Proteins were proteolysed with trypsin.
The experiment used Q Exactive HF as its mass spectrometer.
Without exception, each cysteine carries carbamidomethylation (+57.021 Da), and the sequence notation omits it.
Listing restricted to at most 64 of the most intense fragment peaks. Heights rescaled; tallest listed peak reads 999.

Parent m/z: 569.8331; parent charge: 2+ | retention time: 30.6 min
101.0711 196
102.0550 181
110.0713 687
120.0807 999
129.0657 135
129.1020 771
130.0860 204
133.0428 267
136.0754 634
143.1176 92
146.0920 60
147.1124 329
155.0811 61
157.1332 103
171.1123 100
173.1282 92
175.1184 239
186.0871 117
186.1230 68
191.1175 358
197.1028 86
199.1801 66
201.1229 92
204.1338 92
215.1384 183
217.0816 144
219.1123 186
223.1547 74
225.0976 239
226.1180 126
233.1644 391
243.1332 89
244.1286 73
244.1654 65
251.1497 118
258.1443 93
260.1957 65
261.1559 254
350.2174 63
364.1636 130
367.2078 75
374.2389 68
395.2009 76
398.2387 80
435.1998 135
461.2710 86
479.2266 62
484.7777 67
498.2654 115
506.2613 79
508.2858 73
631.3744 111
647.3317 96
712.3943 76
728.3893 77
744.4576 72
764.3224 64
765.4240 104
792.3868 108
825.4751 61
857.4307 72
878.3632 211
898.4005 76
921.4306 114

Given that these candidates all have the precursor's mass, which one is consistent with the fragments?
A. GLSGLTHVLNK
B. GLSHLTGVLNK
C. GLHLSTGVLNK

Choice B (GLSHLTGVLNK). Series b and y, matched ions: 7 for A, 11 for B and 8 for C.

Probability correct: 0.99
Peak identities: immonium H at 110.0713, y1-H2O at 129.1020, y1-NH3 at 130.0860, a2 at 143.1176, y1 at 147.1124, b2 at 171.1123, y2-NH3 at 244.1286, b3 at 258.1443, y2 at 261.1559, a4 at 367.2078, y3 at 374.2389, b4 at 395.2009, y9^2 at 484.7777, b5 at 508.2858, y6 at 631.3744, y7 at 744.4576, b8 at 765.4240
Apparently also in the isolation window: LFNDDVACGK [z=2] - y2 at 204.1338, y3 at 364.1636, y4 at 435.1998, y7 at 764.3224, y8 at 878.3632